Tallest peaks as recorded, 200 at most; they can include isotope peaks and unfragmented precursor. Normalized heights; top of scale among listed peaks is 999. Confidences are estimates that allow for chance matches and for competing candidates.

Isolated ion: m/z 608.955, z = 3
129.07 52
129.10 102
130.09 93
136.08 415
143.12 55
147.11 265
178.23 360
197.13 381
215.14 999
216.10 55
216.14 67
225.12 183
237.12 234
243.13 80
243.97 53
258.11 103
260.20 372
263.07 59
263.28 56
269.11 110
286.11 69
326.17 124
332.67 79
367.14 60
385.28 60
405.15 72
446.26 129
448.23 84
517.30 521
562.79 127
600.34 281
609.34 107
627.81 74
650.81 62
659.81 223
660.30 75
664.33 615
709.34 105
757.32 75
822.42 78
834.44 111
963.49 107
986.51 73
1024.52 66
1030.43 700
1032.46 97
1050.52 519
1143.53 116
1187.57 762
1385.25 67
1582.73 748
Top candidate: ELTYMHSEGIM[Oxidation]AGELK (0.99)
Theoretical neutral mass: 1823.8434 Da
Assignments: 147.11 y1+ +K; 260.20 y2+ +L; 446.26 y4+ +GE; 517.30 y5+ +A; 664.33 y6+ +M[Oxidation]; 332.67 y6++; 834.44 y8+ +GI; 963.49 y9+ +E; 1050.52 y10+ +S; 1187.57 y11+ +H; 659.81 y12++ +M; 1582.73 y14+ +TY; 243.13 b2+ +EL; 129.10 y1-H2O+; 130.09 y1-NH3+; 600.34 y6-CH4SO+; 986.51 y10-CH4SO+; 627.81 y12-CH4SO++; 650.81 y12-H2O++; 225.12 b2-H2O+; 326.17 b3-H2O+; 757.32 b6-H2O+; 1030.43 b9-H2O+; 1143.53 b10-H2O+; 215.14 a2+; 129.07 internal AG; 258.11 internal AGE; 269.11 internal MH; 136.08 Imm-Y; 216.14 a2+ isotope

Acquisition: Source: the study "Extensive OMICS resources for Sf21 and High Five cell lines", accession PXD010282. Organisms in this study: Spodoptera frugiperda and Trichoplusia ni. Experimental condition: strain: High Five; material: cells; extract: tryptic peptides, high pH reversed-phase prefractionated; method: MaxQuant Andromeda peak list, HCD FTMS. Cleavage enzyme: trypsin. These are deconvoluted peaks, so an ion of higher charge, the precursor included, can appear at its 1+ m/z.